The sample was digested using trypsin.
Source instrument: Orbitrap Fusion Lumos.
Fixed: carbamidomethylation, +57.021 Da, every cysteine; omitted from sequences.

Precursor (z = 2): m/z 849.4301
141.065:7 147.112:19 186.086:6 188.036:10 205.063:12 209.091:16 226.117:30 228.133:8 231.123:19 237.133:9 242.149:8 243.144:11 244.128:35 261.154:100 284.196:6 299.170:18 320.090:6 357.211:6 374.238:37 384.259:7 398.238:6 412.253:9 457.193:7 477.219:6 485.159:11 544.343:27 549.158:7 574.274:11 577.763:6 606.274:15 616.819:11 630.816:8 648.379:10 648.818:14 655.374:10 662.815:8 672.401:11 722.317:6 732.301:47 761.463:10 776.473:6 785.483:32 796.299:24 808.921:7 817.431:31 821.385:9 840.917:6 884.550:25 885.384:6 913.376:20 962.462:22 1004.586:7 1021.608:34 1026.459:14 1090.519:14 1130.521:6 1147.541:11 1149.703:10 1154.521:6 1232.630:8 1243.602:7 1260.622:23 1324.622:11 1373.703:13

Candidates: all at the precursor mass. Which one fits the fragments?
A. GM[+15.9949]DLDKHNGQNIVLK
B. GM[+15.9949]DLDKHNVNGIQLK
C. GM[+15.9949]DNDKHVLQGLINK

It's C: GM[+15.9949]DNDKHVLQGLINK. Count the b and y ions that match: 3 for A, 5 for B and 20 for C.

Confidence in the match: confident, 99%
Annotation: 141.065 b2-CH4SO, 147.112 y1, 186.086 internal QG, 205.063 b2, 228.133 internal IN, 237.133 internal HV, 242.149 internal LQ, 243.144 y2-H2O, 244.128 y2-NH3, 261.154 y2, 284.196 internal GLI, 299.170 internal LQG, 320.090 b3, 357.211 y3-NH3, 374.238 y3, 398.238 internal VLQG, 412.253 internal LQGL, 457.193 b8++, 485.159 b5-CH4SO, 544.343 y5, 549.158 b5, 577.763 b10++, 606.274 b11++, 655.374 y6-NH3, 662.815 b12++, 672.401 y6, 785.483 y7, 796.299 b7-H2O, 817.431 prec-CH4SO++, 840.917 prec-NH3++, 884.550 y8, 885.384 a8, 913.376 b8, 962.462 b9-CH4SO, 1004.586 y9-NH3, 1021.608 y9, 1026.459 b9, 1090.519 b10-CH4SO, 1147.541 b11-CH4SO, 1149.703 y10, 1154.521 b10, 1260.622 b12-CH4SO, 1324.622 b12, 1373.703 b13-CH4SO